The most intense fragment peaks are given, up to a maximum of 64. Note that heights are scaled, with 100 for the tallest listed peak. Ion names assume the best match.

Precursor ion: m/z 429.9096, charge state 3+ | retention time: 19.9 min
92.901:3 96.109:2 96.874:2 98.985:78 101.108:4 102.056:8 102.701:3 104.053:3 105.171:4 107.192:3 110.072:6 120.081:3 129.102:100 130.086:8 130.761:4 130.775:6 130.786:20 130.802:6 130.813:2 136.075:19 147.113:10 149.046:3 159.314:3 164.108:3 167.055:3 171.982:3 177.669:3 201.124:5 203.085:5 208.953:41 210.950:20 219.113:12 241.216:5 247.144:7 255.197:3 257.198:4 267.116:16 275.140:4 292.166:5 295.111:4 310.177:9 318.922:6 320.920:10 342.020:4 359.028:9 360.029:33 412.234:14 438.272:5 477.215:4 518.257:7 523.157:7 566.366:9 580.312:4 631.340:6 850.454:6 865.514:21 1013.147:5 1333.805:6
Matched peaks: y1 +K (147.113), y2 +Y (310.177), y3 +K (438.272), y4 +K (566.366), y7 +AEV (865.514), y9^2 +YM (580.312), b2 +KY (292.166), b7 (850.454), y1-H2O (129.102), y1-NH3 (130.086), b2-NH3 (275.140), b4-NH3 (477.215), a1 (101.108), imm(E) (102.056), imm(M) (104.053), imm(Y) (136.075)
Shortlist:
#1 KYMAEVKKYK (very strong)
Mods: none | Elemental formula: C60H98N14O15S | Calculated monoisotopic mass: 1286.7057 Da | Error: +1.0 ppm | Bonds covered: 7 of 9 | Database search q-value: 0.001 | Species: Homo sapiens | Observed mass: 1286.707 Da

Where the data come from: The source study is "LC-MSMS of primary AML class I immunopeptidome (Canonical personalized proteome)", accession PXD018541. organism=Homo sapiens. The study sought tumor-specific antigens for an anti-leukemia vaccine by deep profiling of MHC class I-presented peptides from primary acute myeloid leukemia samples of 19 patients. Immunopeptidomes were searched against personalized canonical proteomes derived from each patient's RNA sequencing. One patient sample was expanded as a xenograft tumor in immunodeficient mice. Experimental condition: material: leukemic blasts; clinical group: acute myeloid leukemia; extract: MHC class I peptides. The analysis was done without digesting the sample with a protease. Tandem mass spectra were obtained on Q Exactive HF.